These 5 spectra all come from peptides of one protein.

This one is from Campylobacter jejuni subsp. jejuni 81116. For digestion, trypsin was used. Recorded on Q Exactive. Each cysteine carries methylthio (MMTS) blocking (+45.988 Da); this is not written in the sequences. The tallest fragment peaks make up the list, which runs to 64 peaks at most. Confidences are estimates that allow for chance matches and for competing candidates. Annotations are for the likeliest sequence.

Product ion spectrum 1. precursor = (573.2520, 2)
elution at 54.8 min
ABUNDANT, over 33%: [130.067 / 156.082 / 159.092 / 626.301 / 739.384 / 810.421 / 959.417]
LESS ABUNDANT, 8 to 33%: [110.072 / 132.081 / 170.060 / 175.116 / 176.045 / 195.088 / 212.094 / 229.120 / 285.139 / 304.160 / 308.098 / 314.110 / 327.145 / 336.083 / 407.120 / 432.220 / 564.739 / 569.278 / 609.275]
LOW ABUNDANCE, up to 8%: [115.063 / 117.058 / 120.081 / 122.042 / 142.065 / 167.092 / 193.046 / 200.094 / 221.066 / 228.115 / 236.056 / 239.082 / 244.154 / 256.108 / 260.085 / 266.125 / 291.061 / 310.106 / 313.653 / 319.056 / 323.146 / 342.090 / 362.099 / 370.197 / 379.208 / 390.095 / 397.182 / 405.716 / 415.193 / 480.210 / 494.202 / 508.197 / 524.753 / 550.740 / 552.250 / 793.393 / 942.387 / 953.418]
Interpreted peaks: 175.116: y1, 304.160: y2, 432.220: y3, 569.278: y4, 285.139: y4++, 626.301: y5, 313.653: y5++, 739.384: y6, 370.197: y6++, 810.421: y7, 405.716: y7++, 959.417: y8, 480.210: y8++, 336.083: b2, 407.120: b3, 415.193: y3-NH3, 552.250: y4-NH3, 609.275: y5-NH3, 793.393: y7-NH3, 942.387: y8-NH3, 564.739: precursor-NH3++, 167.092: internal GH-CO, 195.088: internal GH, 266.125: internal HQ, 323.146: internal GHQ, 379.208: internal AIGH, 110.072: imm. H, 159.092: imm. W
Assignment: WCAIGHQER
Estimated confidence: very high, 99%

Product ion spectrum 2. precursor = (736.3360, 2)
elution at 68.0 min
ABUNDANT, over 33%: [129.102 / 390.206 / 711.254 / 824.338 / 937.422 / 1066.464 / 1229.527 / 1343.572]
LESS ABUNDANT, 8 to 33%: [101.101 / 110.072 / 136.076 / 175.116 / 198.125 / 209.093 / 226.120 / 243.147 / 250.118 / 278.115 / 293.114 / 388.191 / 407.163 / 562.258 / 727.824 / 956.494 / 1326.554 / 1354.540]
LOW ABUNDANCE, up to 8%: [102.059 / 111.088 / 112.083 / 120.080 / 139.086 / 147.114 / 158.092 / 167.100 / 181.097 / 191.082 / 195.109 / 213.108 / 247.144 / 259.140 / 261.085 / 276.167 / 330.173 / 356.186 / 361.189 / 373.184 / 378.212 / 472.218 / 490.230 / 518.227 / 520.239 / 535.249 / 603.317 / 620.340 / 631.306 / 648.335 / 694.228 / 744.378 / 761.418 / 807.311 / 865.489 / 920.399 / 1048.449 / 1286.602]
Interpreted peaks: 175.116: y1, 276.167: y2, 390.206: y3, 562.258: y5, 711.254: y6, 824.338: y7, 937.422: y8, 1066.464: y9, 1229.527: y10, 1343.572: y11, 243.147: b2, 535.249: b4, 648.335: b5, 761.418: b6, 158.092: y1-NH3, 259.140: y2-NH3, 373.184: y3-NH3, 694.228: y6-NH3, 807.311: y7-NH3, 920.399: y8-NH3, 1048.449: y9-H2O, 1326.554: y11-NH3, 226.120: b2-NH3, 518.227: b4-NH3, 631.306: b5-NH3, 378.212: a3, 620.340: a5, 727.824: precursor-NH3++, 250.118: internal NY-CO, 278.115: internal NY, 293.114: internal YE, 520.239: internal NYEL, 136.076: imm. Y
Assignment: KNYELLCGDNTR
Estimated confidence: very high, 99%

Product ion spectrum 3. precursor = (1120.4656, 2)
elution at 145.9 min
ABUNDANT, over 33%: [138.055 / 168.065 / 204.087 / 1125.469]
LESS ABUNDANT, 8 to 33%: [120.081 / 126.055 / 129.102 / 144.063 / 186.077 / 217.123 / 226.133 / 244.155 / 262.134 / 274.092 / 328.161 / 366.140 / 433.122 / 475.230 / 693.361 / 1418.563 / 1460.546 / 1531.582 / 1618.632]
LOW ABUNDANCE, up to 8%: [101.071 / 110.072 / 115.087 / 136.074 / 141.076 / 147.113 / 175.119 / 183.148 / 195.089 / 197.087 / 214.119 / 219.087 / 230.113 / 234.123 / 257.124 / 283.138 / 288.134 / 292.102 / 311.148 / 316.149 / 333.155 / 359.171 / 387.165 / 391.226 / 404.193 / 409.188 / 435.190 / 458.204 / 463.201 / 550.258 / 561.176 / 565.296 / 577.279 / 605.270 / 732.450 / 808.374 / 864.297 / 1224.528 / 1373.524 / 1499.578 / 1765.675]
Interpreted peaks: 147.113: y1, 565.296: y5, 693.361: y6, 808.374: y7, 1125.469: y10, 1224.528: y11, 1373.524: y12, 1460.546: y13, 1531.582: y14, 1618.632: y15, 1765.675: y16, 214.119: b3, 328.161: b4, 475.230: b5, 129.102: y1-H2O, 458.204: b5-NH3, 605.270: b6-NH3, 115.087: a2, 257.124: internal AAN, 333.155: internal ANF, 404.193: internal AANF, 409.188: internal NFF, 433.122: internal PCAD, 561.176: internal PCADQ, 101.071: imm. Q, 120.081: imm. F
Assignment: AAANFFSASCVPCADQSSFPK
Estimated confidence: very high, 99%

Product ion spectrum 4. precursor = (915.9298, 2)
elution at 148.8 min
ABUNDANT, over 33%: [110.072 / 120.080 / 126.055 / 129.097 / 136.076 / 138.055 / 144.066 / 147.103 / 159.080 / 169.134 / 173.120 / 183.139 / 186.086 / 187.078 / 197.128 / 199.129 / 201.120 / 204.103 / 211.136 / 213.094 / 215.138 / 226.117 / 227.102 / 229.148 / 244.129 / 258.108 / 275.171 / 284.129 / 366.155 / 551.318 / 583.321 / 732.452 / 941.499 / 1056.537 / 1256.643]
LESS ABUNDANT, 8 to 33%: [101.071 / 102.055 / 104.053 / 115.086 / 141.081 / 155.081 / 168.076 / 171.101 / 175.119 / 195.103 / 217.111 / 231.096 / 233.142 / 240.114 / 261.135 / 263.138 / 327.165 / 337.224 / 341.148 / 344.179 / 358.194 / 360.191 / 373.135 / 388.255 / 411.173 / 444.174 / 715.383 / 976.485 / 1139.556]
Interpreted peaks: 275.171: y3, 388.255: y4, 551.318: y5, 941.499: y9, 1056.537: y10, 1256.643: y12, 258.108: b3, 373.135: b4, 444.174: b5, 102.055: imm. E, 104.053: imm. M, 136.076: imm. Y
Assignment: GEADAMSLDGGYLYIAGK
Estimated confidence: very high, 99%

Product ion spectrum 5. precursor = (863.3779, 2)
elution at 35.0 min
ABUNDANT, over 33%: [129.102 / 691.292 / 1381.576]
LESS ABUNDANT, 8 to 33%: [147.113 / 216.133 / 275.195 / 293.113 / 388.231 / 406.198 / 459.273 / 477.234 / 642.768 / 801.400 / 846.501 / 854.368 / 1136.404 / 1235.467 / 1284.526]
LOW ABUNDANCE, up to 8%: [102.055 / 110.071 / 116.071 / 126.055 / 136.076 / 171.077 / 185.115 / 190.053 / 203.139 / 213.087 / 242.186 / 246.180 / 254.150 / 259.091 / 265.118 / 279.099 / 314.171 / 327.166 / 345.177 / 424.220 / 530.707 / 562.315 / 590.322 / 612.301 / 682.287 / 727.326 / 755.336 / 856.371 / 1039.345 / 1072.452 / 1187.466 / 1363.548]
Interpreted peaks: 147.113: y1, 246.180: y2, 1072.452: y9, 1187.466: y10, 1284.526: y11, 642.768: y11++, 1381.576: y12, 691.292: y12++, 755.336: y13++, 345.177: b3, 129.102: y1-H2O, 682.287: y12-H2O++, 327.166: b3-H2O, 424.220: b4-H2O, 102.055: a1, 854.368: precursor-H2O++, 213.087: internal PD, 216.133: internal SK, 612.301: internal PPDSSK
Assignment: ESKPPDSSKDECMVK
Estimated confidence: very high, 99%

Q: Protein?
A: Serotransferrin (TF, Q29443, Bos taurus).

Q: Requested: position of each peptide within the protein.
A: AAANFFSASCVPCADQSSFPK (167-187), KNYELLCGDNTR (244-255), ESKPPDSSKDECMVK (351-365), WCAIGHQER (366-374), GEADAMSLDGGYLYIAGK (406-423).

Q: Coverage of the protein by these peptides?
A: Coverage: 75 of 704 residues, 11%.